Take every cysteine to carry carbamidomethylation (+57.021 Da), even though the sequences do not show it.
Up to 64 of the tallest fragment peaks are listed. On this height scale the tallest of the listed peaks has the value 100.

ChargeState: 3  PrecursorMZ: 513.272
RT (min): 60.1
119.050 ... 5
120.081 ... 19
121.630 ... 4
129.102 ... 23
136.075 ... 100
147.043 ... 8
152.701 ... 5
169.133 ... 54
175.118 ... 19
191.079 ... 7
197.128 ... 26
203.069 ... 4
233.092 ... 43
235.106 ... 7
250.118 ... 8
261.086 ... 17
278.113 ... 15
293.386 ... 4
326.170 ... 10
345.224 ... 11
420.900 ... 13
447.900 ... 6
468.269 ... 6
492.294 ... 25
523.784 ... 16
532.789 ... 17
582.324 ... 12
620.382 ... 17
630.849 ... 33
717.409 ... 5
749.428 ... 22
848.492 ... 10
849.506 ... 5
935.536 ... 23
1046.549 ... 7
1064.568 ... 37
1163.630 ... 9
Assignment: YNPVESVEKFVAR
Match probability: 99%
Modifications: none; Matched intensity: 81%; Source protein: Cholesterol oxidase (ASPBRDRAFT_204420, A0A1L9URA2); Position in protein: 503-515
Labelled peaks: Imm-F (120.081), Imm-Y (136.075), internal PV-CO (169.133), y1 (175.118), internal PV (197.128), a2 (250.118), b2-NH3 (261.086), b2 (278.113), internal PVE (326.170), y3 (345.224), y11³⁺ (420.900), y8²⁺ (468.269), y4 (492.294), y9-H2O²⁺ (523.784), y9²⁺ (532.789), y10²⁺ (582.324), y5 (620.382), y11²⁺ (630.849), y6 (749.428), y7 (848.492), y8 (935.536), y9-H2O (1046.549), y9 (1064.568), y10 (1163.630)

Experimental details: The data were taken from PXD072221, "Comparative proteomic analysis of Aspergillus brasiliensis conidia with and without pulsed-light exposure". The sample under study is from Aspergillus brasiliensis CBS 101740. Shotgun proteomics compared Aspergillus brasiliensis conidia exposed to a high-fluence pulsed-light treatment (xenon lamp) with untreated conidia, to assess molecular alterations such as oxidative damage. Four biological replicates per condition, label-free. Conditions of this sample: strain: CBS 101740; material: conidia; treatment: pulsed light; dose: 1.24 J/cm2. Protease used: trypsin. Instrument of acquisition: Q Exactive HF.